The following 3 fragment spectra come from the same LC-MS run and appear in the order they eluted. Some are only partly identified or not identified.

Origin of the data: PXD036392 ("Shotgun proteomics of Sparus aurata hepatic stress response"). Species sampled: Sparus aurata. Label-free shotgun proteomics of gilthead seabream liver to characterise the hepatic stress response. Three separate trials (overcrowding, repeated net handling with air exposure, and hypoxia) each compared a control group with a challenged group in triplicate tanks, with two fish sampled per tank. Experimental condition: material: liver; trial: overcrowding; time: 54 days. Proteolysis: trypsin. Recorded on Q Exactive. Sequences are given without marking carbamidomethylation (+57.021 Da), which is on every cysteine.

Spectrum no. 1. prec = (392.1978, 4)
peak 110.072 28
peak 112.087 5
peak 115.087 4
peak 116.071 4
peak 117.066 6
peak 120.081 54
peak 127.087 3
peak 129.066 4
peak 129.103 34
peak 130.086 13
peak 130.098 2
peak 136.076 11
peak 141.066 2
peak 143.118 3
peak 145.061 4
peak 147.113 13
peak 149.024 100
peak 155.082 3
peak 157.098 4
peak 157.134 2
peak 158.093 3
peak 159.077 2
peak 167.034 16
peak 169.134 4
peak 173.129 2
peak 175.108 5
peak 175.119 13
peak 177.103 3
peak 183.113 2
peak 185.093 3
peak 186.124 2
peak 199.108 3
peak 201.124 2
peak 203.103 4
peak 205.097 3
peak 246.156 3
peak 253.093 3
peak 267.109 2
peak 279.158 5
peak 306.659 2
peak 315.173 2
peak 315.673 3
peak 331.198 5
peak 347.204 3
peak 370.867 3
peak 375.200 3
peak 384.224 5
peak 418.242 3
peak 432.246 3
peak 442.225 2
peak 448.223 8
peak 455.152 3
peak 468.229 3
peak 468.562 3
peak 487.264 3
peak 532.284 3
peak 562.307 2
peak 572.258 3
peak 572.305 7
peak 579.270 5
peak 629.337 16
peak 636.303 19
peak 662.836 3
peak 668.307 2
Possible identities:
* SGPSDHDLKPNAATR (prob. 0.95)
Protein's organism: Sparus aurata | Stretches of unproven order: S1-G2, S4-K9, A13-T14
Fragment assignments:
ion	m/z
immonium H	110.07
immonium R-NH3	112.09
a2	117.07
b2	145.06
y1-NH3	158.09
y1	175.12
y6-NH3^2+	306.66
y6^2+	315.17
y3	347.20
y4	418.24
y12^3+	442.23
y5	532.28
y6	629.34
y12^2+	662.84

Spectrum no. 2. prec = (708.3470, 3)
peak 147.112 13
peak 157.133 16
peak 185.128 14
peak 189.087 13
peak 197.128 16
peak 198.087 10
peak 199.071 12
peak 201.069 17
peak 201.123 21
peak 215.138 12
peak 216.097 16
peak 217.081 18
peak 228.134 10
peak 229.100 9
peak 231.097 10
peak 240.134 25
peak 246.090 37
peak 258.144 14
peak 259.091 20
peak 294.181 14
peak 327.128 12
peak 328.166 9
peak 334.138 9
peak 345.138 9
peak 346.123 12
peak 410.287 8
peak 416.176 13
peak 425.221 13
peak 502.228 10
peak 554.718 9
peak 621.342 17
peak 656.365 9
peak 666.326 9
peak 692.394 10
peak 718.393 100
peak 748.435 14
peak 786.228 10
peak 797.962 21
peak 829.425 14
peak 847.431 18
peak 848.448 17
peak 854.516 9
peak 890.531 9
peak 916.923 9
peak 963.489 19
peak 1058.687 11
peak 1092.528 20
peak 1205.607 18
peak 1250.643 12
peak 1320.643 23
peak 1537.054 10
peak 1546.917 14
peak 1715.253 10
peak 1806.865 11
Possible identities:
* EKFDAVELNTEEPPMVFK (prob. 0.90)
Protein's organism: Sparus aurata | Stretches of unproven order: E1-K2, F3-E11, P14-M15
Fragment assignments:
ion	m/z
y1	147.11
y3^2+	197.13
b2-H2O	240.13
b2	258.14
y2	294.18
int(NTE-H2O)	327.13
int(PMV)	328.17
int(FDA)	334.14
int(NTE)	345.14
int(PPMV)	425.22
b4-H2O	502.23
y5	621.34
y6	718.39
y7-H2O	829.43
y7	847.43
Looks chimeric with: MNLSEEVDLEDYVARPDK [z=3] - b2 246.09, y8 963.49, y9 1092.53, y10 1205.61, y11 1320.64

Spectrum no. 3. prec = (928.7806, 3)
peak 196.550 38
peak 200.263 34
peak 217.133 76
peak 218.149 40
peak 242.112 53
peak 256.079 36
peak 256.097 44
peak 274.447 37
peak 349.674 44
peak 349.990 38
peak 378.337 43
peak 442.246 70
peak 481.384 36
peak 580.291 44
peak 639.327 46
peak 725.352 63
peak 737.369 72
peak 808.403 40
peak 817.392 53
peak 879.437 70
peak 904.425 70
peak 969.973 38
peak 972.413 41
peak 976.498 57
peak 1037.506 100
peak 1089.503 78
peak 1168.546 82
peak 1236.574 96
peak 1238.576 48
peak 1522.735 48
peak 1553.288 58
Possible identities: none found